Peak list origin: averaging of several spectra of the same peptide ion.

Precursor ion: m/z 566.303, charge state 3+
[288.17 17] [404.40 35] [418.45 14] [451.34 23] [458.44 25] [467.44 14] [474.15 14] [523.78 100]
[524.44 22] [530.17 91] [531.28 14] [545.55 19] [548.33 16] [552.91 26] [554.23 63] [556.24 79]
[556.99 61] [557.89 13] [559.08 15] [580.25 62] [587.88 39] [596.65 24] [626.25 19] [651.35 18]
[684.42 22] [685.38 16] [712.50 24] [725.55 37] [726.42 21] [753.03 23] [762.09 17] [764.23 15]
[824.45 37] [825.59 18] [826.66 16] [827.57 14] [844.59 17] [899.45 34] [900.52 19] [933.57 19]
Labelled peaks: y5 (580.25), y6 (651.35), y7 (764.23), b6 (933.57), b6²⁺ (467.44), b7²⁺ (523.78), b9²⁺ (587.88), b12²⁺ (762.09), b6-H2O²⁺ (458.44), b12-H2O²⁺ (753.03)
Assignment: (+304.21)-NNVTSIIAGC(+57.02)TSR
ID confidence: fairly confident, 90%
Mods: an iTRAQ 8-plex tag on the N-terminus and carbamidomethylation on C10
Formula: C62[13C]7H121N22[15N]O24S
Intensity explained: 28%
Protein: ATP-dependent Clp protease proteolytic subunit 4, chloroplastic (CLPP4, Q94B60)
Position in protein: 208-220
Taxon: Arabidopsis thaliana
Stretches of unproven order: N1-I6, C10-S12

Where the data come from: Sample source (organism): Arabidopsis thaliana. These are CID spectra. MS2 resolution: low (0.5 m/z tolerance).